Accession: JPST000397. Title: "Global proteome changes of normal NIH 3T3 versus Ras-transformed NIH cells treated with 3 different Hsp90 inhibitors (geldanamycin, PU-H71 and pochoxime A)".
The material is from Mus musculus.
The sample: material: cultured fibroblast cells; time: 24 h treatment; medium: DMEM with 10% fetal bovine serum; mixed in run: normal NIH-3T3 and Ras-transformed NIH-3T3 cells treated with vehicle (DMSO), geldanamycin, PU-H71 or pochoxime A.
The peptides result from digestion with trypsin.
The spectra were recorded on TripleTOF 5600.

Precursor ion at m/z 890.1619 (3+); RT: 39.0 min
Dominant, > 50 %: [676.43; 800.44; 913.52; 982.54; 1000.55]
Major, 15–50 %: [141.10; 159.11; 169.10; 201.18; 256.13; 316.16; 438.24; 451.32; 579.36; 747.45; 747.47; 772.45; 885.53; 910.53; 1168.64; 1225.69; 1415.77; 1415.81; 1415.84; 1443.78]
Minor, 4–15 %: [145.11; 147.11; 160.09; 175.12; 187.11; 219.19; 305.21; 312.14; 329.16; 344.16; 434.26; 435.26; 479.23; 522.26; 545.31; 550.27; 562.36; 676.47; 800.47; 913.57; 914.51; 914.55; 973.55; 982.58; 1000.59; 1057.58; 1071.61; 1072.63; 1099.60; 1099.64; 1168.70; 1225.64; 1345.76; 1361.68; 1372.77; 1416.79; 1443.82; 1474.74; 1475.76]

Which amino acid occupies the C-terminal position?
Lysine, symbol K.

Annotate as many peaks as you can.
451.32 [y1], 676.43 [y3], 747.47 [y4], 910.53 [y5], 1057.58 [y6], 1225.69 [y8], 438.24 [b4], 800.44 [b8], 913.52 [b9], 1000.55 [b10], 1099.64 [b11], 1372.77 [b14], 1443.78 [b15], 982.54 [b10-H2O], 1168.64 [b12-H2O], 772.45 [a8], 885.53 [a9], 141.10 [int(AP-CO)], 159.11 [int(SV-CO)], 169.10 [int(AP)], 187.11 [int(SV)], 256.13 [int(SAP)], 316.16 [int(PAF)], 305.21 [whole tag]

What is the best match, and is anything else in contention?
(ac)-AAPRPPPAISVSVSAPAFYAPQK(itraq8)
Probability correct: 99%

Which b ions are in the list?
b4, b8, b9, b10, b11, b14 and b15.